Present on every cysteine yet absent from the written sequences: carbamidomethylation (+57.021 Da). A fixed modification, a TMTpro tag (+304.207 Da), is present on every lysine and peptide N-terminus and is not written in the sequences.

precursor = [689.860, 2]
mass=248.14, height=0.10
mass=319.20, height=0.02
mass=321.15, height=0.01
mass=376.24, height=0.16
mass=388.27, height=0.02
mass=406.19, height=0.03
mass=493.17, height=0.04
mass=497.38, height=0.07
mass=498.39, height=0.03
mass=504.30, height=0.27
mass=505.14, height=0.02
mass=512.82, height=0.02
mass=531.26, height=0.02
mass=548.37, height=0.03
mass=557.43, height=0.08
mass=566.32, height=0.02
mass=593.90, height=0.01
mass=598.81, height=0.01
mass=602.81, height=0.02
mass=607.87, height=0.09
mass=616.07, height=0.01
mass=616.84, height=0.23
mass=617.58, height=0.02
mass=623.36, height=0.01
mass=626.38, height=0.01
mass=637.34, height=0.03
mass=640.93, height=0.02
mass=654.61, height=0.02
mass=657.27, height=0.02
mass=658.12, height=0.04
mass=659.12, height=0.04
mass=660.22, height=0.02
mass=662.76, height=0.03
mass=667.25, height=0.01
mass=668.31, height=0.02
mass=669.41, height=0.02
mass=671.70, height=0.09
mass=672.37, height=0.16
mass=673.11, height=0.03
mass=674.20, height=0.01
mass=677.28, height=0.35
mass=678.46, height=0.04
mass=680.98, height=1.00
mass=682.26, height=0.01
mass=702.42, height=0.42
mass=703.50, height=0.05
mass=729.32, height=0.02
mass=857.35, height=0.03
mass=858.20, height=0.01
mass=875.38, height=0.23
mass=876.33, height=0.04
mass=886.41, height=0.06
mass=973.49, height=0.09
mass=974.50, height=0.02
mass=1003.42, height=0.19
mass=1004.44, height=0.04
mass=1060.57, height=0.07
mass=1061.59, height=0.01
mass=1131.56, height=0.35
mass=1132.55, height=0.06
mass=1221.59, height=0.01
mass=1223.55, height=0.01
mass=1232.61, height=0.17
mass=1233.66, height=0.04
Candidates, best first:
- AQPTPSSSATQ (0.99)
Modified residues: only the fixed ones | Molecular formula: C51[13C]7H96N14[15N]2O22 | Matched intensity: 74% | Cleavages seen: 8 of 10 | Organism: Homo sapiens | Measured neutral mass: 1377.705 Da
Assigned peaks:
248.14,y2
319.20,y3
406.19,y4
493.17,y5
677.28,y7
875.38,y9
1003.42,y10
376.24,b1
504.30,b2
702.42,b4
886.41,b6
973.49,b7
1060.57,b8
1131.56,b9
1232.61,b10
857.35,y9-H2O
680.98,prec-H2O++
505.14,b2 isotope
678.46,y7 isotope
703.50,b4 isotope
858.20,y9-H2O isotope
876.33,y9 isotope
974.50,b7 isotope
1004.44,y10 isotope
1061.59,b8 isotope
1132.55,b9 isotope
1233.66,b10 isotope

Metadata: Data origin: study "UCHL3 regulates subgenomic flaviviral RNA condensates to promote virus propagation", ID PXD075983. Species sampled: Homo sapiens. The sample: strain: HEK293; material: streptavidin pulldown of cell lysate; extract: biotinylated proteins (BASU proximity labelling, streptavidin enrichment); mixed conditions: ZIKV sfRNA-BoxB or control RNA motif, Zika virus or mock infection. The peptides result from digestion with trypsin. Which instrument and fragmentation? Q Exactive HF and CID. Fragments were measured at unit resolution, so match them within 0.5 m/z.